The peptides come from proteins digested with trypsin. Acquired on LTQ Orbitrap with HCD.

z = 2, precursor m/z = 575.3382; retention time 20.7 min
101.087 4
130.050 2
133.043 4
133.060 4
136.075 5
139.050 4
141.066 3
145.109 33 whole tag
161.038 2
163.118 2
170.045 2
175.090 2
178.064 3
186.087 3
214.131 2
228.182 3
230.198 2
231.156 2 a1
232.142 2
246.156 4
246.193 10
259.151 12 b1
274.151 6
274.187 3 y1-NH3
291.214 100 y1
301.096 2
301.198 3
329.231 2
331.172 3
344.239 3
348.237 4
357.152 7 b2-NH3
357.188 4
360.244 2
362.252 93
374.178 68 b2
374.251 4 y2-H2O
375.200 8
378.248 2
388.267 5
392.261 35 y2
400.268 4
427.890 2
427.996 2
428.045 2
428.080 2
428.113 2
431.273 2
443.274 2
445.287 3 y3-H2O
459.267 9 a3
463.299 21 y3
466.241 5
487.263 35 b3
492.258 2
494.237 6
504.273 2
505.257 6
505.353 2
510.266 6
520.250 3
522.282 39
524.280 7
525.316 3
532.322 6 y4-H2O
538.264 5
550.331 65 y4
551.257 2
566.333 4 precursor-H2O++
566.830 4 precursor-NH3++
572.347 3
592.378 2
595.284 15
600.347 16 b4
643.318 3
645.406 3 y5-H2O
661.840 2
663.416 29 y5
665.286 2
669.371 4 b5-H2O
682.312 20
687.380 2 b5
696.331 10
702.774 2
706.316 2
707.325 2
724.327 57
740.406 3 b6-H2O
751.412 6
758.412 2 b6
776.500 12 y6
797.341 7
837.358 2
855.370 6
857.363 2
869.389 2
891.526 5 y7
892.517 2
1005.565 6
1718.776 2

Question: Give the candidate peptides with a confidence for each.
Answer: (itraq4)-NDLISATK(itraq4)
How sure: very strong
Alternatives: -